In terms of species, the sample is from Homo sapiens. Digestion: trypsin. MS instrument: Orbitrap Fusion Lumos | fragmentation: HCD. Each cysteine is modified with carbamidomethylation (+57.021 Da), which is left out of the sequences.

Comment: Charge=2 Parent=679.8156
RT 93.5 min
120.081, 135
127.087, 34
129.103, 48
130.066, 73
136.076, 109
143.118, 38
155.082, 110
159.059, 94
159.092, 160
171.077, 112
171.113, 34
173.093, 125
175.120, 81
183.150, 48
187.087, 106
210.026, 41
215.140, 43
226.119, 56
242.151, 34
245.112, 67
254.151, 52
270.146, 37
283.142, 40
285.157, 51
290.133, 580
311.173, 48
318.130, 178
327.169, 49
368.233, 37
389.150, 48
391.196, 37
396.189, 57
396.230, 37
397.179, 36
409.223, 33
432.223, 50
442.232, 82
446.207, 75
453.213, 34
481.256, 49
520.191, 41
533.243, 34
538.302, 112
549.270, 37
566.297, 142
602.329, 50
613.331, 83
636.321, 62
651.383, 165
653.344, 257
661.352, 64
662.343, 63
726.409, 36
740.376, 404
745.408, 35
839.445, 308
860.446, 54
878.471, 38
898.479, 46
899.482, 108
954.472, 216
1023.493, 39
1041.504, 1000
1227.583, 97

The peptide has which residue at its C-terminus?
Arginine (R).

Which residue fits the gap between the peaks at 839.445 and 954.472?
Gap: 115.027 | Match: aspartate (D) | Residue mass: 115.027

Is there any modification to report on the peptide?
Negative.

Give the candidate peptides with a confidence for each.
MWSDVSPFSFR, 0.99

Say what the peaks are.
m/z 120.081: immonium F
m/z 159.092: immonium W
m/z 175.120: y1
m/z 290.133: a2
m/z 318.130: b2
m/z 389.150: internal-WSD
m/z 409.223: y3
m/z 520.191: b4
m/z 636.321: y5-NH3
m/z 653.344: y5
m/z 740.376: y6
m/z 839.445: y7
m/z 954.472: y8
m/z 1023.493: y9-H2O
m/z 1041.504: y9
m/z 1227.583: y10

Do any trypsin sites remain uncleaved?
Missed sites: 0.

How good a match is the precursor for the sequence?
A theoretical m/z of 679.8135 puts the error at +3.0 ppm.

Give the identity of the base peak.
The peak at m/z 1041.504 is y9: the last 9 residues (SDVSPFSFR), charge 1+.

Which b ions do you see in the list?
b2 and b4.